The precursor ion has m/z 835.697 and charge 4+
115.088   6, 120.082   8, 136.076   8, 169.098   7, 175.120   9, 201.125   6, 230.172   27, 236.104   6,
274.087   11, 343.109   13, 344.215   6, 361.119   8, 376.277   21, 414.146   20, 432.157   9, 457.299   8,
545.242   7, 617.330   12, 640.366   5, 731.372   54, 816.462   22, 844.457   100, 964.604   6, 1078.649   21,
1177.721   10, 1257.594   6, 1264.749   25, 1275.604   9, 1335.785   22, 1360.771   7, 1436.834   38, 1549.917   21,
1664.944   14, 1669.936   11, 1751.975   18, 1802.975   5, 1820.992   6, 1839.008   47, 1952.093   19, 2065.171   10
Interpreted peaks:
b5: 844.457
b4: 731.372
y13: 1839.008
y9: 1436.834
whole tag: 230.172
y7: 1264.749
a5: 816.462
y8: 1335.785
y10: 1549.917
y1: 376.277
y5: 1078.649
y14: 1952.093
y12: 1751.975
y11: 1664.944
int. P[+15.9949]C[+57.0215]S-H2O: 343.109
b3: 617.330
int. P[+15.9949]C[+57.0215]: 274.087
y6: 1177.721
y15: 2065.171
int. P[+15.9949]C[+57.0215]SA: 432.157
b9: 1275.604
b2: 457.299
int. P[+15.9949]C[+57.0215]S: 361.119
int. P[+15.9949]C[+57.0215]SAL: 545.242
int. LS: 201.125
y4: 964.604
b1: 344.215
y13-H2O: 1820.992
b9-H2O: 1257.594
Candidate sequences:
1. [+229.1629]-NLC[+57.0215]NIP[+15.9949]C[+57.0215]SALLSSDITASVNC[+57.0215]AK[+229.1629]K[+229.1629] | more likely than not, 70%
Precursor neutral mass: 3338.759 Da

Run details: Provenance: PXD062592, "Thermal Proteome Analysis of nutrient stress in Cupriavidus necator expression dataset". The origin of the sample is Cupriavidus necator H16. Experimental condition: strain: H16; material: cells. Proteins were subjected to digestion with trypsin. The instrument used was Q Exactive. Charge deconvolution was applied to those fragments whose charge was readable.